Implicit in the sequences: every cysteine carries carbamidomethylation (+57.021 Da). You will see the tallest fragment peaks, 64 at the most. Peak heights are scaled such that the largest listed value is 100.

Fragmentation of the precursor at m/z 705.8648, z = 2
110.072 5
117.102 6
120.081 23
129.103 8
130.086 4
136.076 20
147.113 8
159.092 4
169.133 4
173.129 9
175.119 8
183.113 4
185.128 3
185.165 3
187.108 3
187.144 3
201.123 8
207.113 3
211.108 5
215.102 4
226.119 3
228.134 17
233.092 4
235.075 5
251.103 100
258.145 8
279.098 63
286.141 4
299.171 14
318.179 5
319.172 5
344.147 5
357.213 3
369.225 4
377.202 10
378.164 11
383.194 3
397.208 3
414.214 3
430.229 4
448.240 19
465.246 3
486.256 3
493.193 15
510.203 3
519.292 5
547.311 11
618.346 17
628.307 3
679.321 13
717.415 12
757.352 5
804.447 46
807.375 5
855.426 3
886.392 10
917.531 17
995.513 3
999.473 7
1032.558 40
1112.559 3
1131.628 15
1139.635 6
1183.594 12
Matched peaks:
147.113  y1 +K
318.179  y3 +NG
465.246  y4 +F
628.307  y5 +Y
757.352  y6 +E
886.392  y7 +E
999.473  y8 +I
1112.559  y9 +L
1183.594  y10 +A
228.134  b2 +VQ
299.171  b3 +A
129.103  y1-H2O
130.086  y1-NH3
187.108  y2-NH3
211.108  b2-NH3
120.081  imm. F
136.076  imm. Y
Hits:
1. VQALIEEYFNGK 99%
Formula: C65H99N15O20 | Theoretical neutral mass: 1409.7191 Da | Share of listed intensity explained: 22% | Backbone bonds with an ion: 9 of 11 | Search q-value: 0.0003 | From protein: Endoplasmic reticulum chaperone BiP (SMACR_06157, A0A8S8ZYZ2) | Residues: 381-392 | Taxon: Sordaria macrospora
Looks chimeric with: DYVDISVAVATEK (2+, m/z 705.36): b2 279.098, y3 377.202, b3 378.164, y4 448.240, b4 493.193, y5 547.311, y6 618.346, y7 717.415, y8 804.447, y9 917.531, y10 1032.558, y11 1131.628

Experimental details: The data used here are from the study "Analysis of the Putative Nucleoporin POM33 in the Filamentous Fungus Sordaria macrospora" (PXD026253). The sample derives from Sordaria macrospora. The sample: material: mycelium; medium: biomalt maize medium (BMM), liquid; time: 3 days growth; extract: anti-TagRFP-T pulldown, in-gel tryptic digest. The protease used was trypsin. Measured on Q Exactive HF. Peaks come from MaxQuant's processed lists, in which most multiply charged fragments are given as 1+.